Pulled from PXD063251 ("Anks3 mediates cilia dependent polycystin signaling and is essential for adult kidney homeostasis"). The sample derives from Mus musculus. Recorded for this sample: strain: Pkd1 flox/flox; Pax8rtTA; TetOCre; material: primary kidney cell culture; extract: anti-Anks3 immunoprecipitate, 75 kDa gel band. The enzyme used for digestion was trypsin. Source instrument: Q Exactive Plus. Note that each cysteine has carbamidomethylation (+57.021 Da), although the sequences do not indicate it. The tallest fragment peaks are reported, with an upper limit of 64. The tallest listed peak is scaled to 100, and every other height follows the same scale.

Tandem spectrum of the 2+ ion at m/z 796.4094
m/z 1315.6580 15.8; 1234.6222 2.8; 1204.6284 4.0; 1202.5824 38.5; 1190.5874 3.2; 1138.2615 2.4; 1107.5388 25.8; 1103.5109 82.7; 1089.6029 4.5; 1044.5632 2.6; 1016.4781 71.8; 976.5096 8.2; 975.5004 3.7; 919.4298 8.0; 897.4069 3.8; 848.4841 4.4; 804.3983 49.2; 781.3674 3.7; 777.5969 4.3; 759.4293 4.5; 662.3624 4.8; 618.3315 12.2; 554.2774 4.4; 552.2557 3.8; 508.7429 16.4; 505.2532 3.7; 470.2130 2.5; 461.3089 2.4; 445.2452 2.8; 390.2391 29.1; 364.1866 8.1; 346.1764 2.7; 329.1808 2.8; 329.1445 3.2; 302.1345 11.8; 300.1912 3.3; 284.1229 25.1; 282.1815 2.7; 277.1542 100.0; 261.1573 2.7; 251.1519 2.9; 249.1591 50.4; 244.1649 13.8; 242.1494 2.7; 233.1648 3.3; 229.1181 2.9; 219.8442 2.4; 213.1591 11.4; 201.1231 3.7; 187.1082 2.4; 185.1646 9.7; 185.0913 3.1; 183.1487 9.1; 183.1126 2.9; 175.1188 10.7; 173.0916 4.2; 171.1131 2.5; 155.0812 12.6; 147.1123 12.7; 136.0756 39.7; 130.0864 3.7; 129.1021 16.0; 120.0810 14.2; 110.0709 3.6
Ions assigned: 175.12 y1, 505.25 y3, 618.33 y4, 804.40 y6, 919.43 y7, 1016.48 y8, 508.74 y8 2+, 1103.51 y9, 552.26 y9 2+, 1202.58 y10, 1315.66 y11, 277.15 b2, 390.24 b3, 249.16 a2, 185.09 int. SP, 185.16 int. LV-CO, 187.11 int. VS, 213.16 int. LV, 242.15 int. IQ, 282.18 int. LVS-H2O, 300.19 int. LVS, 136.08 imm. Y
Top candidate: LYLVSPDGEIQW[Oxidation]R
How sure: 75%
Competing matches: none found
Observed mass: 1590.804 Da